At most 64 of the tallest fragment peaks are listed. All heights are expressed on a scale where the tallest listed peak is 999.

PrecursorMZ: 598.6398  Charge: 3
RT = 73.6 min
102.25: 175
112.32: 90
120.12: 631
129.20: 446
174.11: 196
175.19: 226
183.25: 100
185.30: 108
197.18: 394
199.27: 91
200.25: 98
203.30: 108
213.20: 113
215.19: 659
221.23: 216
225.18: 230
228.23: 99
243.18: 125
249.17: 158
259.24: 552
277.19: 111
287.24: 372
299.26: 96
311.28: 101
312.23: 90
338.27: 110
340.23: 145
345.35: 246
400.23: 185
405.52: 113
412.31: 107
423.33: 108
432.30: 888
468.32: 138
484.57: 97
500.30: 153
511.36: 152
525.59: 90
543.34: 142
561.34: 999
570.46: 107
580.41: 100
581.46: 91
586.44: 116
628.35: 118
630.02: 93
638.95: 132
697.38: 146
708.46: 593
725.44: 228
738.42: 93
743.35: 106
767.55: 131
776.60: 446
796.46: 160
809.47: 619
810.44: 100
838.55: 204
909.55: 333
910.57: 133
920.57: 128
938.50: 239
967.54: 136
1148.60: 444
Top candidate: ELGW(+31.99)KPLETFESGIR
Assignment confidence: fairly high
Modifications: dioxidation on W4
Intensity explained: 54%
Neutral mass: 1792.898 Da
Peak labels: 561.34 = y5, 432.30 = y4, 215.19 = a2, 120.12 = Imm-F, 809.47 = y7, 708.46 = y6, 776.60 = y13^2, 1148.60 = y10, 345.35 = y3, 938.50 = y8, 225.18 = b2-H2O, 725.44 = b6-H2O or b12^2, 175.19 = y1, 500.30 = b4-H2O, 543.34 = y5-H2O, 967.54 = b8-H2O, 638.95 = y11^2, 767.55 = y13-H2O^2, 243.18 = b2, 628.35 = b5-H2O, 405.52 = y7^2, 743.35 = b6, 630.02 = y11-H2O^2

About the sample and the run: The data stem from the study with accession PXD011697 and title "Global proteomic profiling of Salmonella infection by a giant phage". The sample: organism: Salmonella enterica serovar Typhimurium; material: cells; medium: M9CA medium with glucose. Protease: trypsin. Instrument used: Orbitrap Fusion Lumos. Expect fragment mass errors of up to 0.5 m/z.